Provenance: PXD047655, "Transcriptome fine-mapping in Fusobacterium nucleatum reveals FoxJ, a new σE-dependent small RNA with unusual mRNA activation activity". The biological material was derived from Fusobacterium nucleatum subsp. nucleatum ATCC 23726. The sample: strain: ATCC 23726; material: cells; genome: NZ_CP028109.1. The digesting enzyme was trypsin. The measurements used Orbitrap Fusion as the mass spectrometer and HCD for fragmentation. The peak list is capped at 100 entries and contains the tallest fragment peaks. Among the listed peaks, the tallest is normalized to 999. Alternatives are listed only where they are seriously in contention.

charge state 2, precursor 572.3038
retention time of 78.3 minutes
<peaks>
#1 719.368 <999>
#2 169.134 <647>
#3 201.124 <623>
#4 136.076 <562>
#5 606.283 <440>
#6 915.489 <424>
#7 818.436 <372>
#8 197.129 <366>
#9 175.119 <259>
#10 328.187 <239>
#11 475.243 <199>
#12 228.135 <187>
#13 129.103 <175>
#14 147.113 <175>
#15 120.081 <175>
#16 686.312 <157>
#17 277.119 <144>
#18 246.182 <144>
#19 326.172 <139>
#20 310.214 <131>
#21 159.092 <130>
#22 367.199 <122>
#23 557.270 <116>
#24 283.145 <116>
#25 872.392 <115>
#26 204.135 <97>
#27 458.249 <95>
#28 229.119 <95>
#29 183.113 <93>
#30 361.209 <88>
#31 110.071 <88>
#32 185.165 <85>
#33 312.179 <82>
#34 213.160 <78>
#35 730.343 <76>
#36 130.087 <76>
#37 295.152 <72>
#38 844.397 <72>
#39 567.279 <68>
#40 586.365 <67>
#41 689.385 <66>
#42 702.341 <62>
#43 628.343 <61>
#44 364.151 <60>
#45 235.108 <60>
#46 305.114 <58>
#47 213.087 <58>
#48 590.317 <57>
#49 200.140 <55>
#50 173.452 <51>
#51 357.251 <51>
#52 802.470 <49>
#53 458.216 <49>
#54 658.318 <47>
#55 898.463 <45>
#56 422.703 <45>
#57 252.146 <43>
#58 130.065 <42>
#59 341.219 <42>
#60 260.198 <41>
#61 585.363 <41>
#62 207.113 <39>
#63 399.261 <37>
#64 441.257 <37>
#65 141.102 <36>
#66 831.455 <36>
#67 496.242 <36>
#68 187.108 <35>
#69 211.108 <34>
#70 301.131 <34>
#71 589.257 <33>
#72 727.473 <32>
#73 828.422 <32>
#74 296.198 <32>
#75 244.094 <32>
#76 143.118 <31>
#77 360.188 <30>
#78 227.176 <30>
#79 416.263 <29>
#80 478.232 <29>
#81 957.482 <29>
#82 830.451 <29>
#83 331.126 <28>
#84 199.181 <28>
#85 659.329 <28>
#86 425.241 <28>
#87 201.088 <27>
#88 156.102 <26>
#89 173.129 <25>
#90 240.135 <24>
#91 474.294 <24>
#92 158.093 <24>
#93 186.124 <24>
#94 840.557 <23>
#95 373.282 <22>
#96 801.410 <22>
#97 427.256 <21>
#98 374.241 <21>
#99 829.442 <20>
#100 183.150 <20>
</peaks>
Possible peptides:
  DIPVIMYHR 70%
  DLPVLMYHR 25%
The I/L forms fit the peaks equally well.
Matched peaks (best match):
- y5, 719.37
- internal PV-CO, 169.13
- a2, 201.12
- imm Y, 136.08
- y4, 606.28
- y7, 915.49
- y6, 818.44
- internal PV, 197.13
- y1, 175.12
- y3, 475.24
- b3, 326.17
- internal IPV, 310.21
- y7++, 458.25
- b2, 229.12
- imm H, 110.07
- internal VI-CO, 185.17
- y2, 312.18
- internal VI, 213.16
- y2-NH3, 295.15
- y5-NH3, 702.34
- y3-NH3, 458.22
- y7-NH3, 898.46
- internal PVIM, 441.26
- b2-H2O, 211.11
- internal YH, 301.13
- y4-NH3, 589.26
- y5++, 360.19
- b4, 425.24
- y1-NH3, 158.09
- y6-NH3, 801.41
Probably co-isolated: LGRDDEWIYAEYGK (3+), giving y1 147.11, y2 204.14, y3 367.20, y4 496.24, b5 557.27, y5 567.28, b6 686.31, y6 730.34, b7 872.39